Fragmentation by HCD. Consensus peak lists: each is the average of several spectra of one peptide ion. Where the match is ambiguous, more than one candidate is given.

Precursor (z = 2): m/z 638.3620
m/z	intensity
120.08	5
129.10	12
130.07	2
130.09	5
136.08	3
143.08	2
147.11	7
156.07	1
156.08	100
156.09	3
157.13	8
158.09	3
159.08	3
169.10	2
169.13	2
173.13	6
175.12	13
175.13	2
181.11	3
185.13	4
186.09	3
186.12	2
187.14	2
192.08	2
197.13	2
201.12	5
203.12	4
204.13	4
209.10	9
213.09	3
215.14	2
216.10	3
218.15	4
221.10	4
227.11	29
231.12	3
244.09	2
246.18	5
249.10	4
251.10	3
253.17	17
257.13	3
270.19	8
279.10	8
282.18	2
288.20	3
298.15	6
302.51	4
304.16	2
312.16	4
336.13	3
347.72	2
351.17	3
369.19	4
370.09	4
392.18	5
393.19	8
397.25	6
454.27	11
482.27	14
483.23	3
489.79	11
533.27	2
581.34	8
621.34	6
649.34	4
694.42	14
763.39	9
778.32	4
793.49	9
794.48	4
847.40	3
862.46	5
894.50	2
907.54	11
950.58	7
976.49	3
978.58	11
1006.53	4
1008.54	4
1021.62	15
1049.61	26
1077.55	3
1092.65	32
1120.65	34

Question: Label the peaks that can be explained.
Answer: AA internal 143.08, y1+ 156.08, NA-CO internal 158.09, NA internal 186.09, y2-H2O+ 209.10, PD internal 213.09, y2+ 227.11, b2-NH3+ 253.17, NAA internal 257.13, b2+ 270.19, y3+ 298.15, PDV internal 312.16, b6++ 347.72, y4-H2O+ 351.17, y4+ 369.19, b7++ 397.25, b8++ 454.27, b4+ 482.27, y5+ 483.23, b9++ 489.79, b5+ 581.34, b6+ 694.42, b7+ 793.49, b8+ 907.54, a9+ 950.58, b9+ 978.58, y10+ 1006.53, a10+ 1021.62, b10+ 1049.61, a11+ 1092.65, b11+ 1120.65

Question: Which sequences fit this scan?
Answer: IRPDVIVNAAAH (near certain, 99%)

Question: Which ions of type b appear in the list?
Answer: b2, b4, b5, b6, b7, b8, b9, b10 and b11.

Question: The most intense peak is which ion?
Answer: mz=156.08; ion=y1+; description=the last residue (H), charge 1+

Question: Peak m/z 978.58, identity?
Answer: At m/z 978.58 the ion is b9+, which denotes the first 9 residues (IRPDVIVNA), charge 1+.

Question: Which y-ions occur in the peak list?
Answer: y1, y2, y3, y4, y5 and y10.